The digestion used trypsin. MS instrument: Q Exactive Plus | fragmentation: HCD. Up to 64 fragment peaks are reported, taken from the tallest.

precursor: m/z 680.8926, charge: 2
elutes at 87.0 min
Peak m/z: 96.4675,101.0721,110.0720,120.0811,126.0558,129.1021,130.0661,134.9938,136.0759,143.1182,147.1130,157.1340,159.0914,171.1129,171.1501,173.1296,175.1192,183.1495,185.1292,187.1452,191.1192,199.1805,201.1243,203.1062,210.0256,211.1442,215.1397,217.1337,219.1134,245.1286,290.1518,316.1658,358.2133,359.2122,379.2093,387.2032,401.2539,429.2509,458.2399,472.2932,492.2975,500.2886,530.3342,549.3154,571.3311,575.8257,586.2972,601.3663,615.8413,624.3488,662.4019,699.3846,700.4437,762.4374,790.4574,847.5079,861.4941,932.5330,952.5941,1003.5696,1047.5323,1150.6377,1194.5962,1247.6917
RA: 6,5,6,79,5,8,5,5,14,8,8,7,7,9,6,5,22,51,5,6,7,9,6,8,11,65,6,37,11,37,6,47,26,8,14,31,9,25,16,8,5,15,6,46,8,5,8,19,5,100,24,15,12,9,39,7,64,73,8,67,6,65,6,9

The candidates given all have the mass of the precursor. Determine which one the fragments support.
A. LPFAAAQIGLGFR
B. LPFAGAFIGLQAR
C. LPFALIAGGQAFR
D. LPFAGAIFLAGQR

Answer: A
For the b and y ions, the match counts are 18 for A, 10 for B, 10 for C and 10 for D.

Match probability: 0.99
Marked peaks: imm Q at 101.0721, imm F at 120.0811, internal IG-CO at 143.1182, internal IG at 171.1129, y1 at 175.1192, a2 at 183.1495, internal FA-CO at 191.1192, b2 at 211.1442, internal PF-CO at 217.1337, internal FA at 219.1134, internal PF at 245.1286, internal FAA at 290.1518, internal PFA at 316.1658, b3 at 358.2133, y3 at 379.2093, internal PFAA at 387.2032, a4 at 401.2539, b4 at 429.2509, internal PFAAA at 458.2399, a5 at 472.2932, y4 at 492.2975, b5 at 500.2886, y5 at 549.3154, y11 2+ at 575.8257, internal PFAAAQ at 586.2972, y12-NH3 2+ at 615.8413, y12 2+ at 624.3488, y6 at 662.4019, b7 at 699.3846, y7 at 790.4574, y8 at 861.4941, y9 at 932.5330, y10 at 1003.5696, y11 at 1150.6377, y12 at 1247.6917